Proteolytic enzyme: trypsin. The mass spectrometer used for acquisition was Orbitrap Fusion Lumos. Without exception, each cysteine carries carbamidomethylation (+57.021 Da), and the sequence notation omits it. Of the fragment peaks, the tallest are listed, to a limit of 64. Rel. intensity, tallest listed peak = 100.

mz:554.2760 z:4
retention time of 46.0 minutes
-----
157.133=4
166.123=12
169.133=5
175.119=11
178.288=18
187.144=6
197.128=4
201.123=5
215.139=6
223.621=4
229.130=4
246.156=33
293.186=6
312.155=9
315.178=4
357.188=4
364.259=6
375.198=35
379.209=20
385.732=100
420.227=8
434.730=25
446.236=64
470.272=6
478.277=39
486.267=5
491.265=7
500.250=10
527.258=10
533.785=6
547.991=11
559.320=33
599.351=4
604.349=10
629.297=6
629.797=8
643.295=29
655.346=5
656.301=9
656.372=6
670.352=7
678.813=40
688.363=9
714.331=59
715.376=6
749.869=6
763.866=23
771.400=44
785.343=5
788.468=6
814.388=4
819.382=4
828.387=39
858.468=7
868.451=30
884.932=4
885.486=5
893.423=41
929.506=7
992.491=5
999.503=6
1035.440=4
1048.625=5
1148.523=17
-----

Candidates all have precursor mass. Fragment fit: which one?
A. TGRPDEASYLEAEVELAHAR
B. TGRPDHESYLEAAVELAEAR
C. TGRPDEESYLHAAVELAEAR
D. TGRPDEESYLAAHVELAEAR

Answer: C (TGRPDEESYLHAAVELAEAR). Looking at matched b and y ions, we get 5 for A, 17 for B, 23 for C and 19 for D.

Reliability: near certain, 99%
Fragment matches: y4 446.236 | b13^2+ 714.331 | y16-NH3^2+ 893.423 | b12^2+ 678.813 | b15^2+ 828.387 | y3 375.198 | y5 559.320 | y2 246.156 | b11^2+ 643.295 | b14^2+ 763.866 | internal-HAAV 379.209 | b10 1148.523 | y1 175.119 | b5 527.258 | y6 688.363 | b6 656.301 | y9 929.506 | y8 858.468 | y6-H2O 670.352 | y10^2+ 533.785 | y13^2+ 715.376 | b7 785.343 | b9 1035.440 | y4^2+ 223.621 | b15-H2O^2+ 819.382 | y2-NH3 229.130 | b16^2+ 884.932 | y3-H2O 357.188 | b3 315.178